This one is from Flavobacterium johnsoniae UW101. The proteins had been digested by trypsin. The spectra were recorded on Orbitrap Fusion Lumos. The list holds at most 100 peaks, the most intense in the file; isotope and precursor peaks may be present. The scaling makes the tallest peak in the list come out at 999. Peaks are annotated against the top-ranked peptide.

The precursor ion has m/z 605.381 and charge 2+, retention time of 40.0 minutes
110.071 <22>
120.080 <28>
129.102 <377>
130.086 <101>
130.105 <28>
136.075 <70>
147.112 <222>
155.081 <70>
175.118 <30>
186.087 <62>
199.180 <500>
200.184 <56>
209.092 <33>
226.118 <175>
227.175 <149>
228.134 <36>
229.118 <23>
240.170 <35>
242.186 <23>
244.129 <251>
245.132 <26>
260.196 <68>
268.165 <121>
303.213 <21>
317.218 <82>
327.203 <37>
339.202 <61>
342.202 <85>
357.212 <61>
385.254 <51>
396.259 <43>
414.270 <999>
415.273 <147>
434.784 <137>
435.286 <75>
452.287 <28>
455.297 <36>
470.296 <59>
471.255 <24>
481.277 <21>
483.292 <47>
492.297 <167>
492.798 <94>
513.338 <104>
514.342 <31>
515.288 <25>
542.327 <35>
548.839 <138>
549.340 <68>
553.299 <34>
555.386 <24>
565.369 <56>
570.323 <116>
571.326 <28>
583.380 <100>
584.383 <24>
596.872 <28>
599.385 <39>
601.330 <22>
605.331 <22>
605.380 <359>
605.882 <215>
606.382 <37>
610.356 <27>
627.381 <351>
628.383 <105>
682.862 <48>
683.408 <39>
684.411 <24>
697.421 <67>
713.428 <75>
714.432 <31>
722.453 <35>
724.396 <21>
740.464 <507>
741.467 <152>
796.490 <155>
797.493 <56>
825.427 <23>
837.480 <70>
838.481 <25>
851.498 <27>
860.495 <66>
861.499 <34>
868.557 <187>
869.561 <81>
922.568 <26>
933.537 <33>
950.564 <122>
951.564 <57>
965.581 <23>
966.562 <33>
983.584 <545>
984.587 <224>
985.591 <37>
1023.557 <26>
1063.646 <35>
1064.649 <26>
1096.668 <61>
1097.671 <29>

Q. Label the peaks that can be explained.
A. 147.112 y1; 260.196 y2; 317.218 y3; 414.270 y4; 513.338 y5; 627.381 y6; 740.464 y7; 868.557 y8; 434.784 y8++; 983.584 y9; 492.297 y9++; 1096.668 y10; 548.839 y10++; 227.175 b2; 342.202 b3; 470.296 b4; 583.380 b5; 697.421 b6; 796.490 b7; 950.564 b9; 1063.646 b10; 129.102 y1-H2O; 130.086 y1-NH3; 242.186 y2-H2O; 396.259 y4-H2O; 610.356 y6-NH3; 965.581 y9-H2O; 966.562 y9-NH3; 483.292 y9-H2O++; 452.287 b4-H2O; 565.369 b5-H2O; 933.537 b9-NH3; 199.180 a2; 555.386 a5; 922.568 a9; 596.872 p-NH3++; 605.380 p++; 155.081 PG internal; 228.134 IN internal; 229.118 LD internal; 244.129 DK internal; 268.165 PGI internal; 327.203 INV internal; 357.212 LDK internal; 455.297 KINV internal; 471.255 DKIN internal; 130.105 y1-H2O 13C; 200.184 a2 13C; 245.132 DK internal 13C; 415.273 y4 13C; 435.286 y8++ 13C; 492.798 y9++ 13C; 514.342 y5 13C; 549.340 y10++ 13C; 584.383 b5 13C; 605.882 p++ 13C; 606.382 p++ 13C2; 628.383 y6 13C; 741.467 y7 13C; 797.493 b7 13C; 869.561 y8 13C; 951.564 b9 13C; 984.587 y9 13C; 985.591 y9 13C2; 1064.649 b10 13C; 1097.671 y10 13C

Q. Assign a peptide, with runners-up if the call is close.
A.
  LLDKINVPGIK, probability 0.99

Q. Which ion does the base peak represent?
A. m/z: 414.270 | Ion: y4 | Description: the last 4 residues (PGIK), charge 1+

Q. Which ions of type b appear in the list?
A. b2, b3, b4, b5, b6, b7, b9 and b10.

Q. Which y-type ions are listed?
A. y1, y2, y3, y4, y5, y6, y7, y8, y9 and y10.